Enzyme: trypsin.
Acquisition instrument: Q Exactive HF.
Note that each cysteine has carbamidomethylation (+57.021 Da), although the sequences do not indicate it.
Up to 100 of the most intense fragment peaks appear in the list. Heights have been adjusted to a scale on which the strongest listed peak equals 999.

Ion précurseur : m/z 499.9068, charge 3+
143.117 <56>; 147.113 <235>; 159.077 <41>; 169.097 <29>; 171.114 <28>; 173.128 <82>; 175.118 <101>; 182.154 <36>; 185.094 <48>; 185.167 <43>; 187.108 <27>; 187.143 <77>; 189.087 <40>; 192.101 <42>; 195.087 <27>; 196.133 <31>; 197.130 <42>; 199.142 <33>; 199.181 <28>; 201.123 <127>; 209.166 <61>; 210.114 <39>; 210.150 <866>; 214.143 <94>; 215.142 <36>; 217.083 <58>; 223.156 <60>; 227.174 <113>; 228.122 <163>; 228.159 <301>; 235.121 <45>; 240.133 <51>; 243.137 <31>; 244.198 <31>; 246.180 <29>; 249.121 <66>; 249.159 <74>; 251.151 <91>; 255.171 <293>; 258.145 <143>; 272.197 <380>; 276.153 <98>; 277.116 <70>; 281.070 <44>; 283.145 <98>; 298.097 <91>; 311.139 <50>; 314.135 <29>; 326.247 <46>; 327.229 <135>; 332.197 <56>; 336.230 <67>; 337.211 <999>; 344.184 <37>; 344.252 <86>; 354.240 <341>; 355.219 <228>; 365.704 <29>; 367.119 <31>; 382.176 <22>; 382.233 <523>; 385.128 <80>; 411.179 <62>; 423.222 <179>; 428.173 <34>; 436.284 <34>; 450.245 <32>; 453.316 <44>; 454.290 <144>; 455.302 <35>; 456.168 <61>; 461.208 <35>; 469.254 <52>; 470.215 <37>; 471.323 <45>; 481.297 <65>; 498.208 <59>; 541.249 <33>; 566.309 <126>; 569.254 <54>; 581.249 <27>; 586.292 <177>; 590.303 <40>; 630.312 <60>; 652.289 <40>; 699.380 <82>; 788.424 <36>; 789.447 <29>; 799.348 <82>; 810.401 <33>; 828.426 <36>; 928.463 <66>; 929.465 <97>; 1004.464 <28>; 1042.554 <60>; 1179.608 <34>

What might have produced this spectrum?
ASCHLTELYFEK 99%

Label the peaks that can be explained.
  147.113 y1
  276.153 y2
  423.222 y3
  586.292 y4
  699.380 y5
  828.426 y6
  929.465 y7
  1042.554 y8
  1179.608 y9
  590.303 y9 2+
  159.077 b2
  456.168 b4
  569.254 b5
  799.348 b7
  258.145 y2-H2O
  810.401 y6-H2O
  652.289 b6-H2O
  428.173 a4

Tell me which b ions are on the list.
b2, b4, b5 and b7.

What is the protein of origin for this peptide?
Prostatic acid phosphatase (ACP3, P15309), residues 311 to 322.

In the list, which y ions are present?
y1, y2, y3, y4, y5, y6, y7, y8 and y9.